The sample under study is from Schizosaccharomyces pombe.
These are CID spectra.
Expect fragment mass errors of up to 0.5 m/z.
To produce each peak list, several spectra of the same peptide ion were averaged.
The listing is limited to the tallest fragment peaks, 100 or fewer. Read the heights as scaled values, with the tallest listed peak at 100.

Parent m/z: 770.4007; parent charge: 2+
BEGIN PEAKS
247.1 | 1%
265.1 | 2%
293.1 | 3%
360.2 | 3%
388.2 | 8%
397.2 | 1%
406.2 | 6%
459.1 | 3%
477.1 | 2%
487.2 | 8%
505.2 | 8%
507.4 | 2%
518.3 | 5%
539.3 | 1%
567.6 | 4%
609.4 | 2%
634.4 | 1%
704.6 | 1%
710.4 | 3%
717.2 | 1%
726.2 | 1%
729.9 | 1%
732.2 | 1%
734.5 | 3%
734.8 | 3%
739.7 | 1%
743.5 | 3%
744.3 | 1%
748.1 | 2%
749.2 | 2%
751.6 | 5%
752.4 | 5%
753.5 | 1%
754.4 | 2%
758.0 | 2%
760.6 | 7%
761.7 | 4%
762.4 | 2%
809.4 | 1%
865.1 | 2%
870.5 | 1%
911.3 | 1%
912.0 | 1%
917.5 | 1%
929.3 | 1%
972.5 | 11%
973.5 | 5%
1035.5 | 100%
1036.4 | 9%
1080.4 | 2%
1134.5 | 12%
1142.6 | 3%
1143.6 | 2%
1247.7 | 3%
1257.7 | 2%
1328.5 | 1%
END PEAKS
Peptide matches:
1. EYIVPEVTEAYVK: 99%
Calculated mass: 1538.7868 Da | Protein match: Mitochondrial import inner membrane translocase subunit tim44 (tim44, O60084) | Residues: 291-303
Assignments: 293.1 b2, 388.2 b3-H2O, 406.2 b3, 487.2 b4-H2O, 505.2 b4, 518.3 y9++, 710.4 y6, 1035.5 y9, 1036.4 y9 13C, 1134.5 y10, 1247.7 y11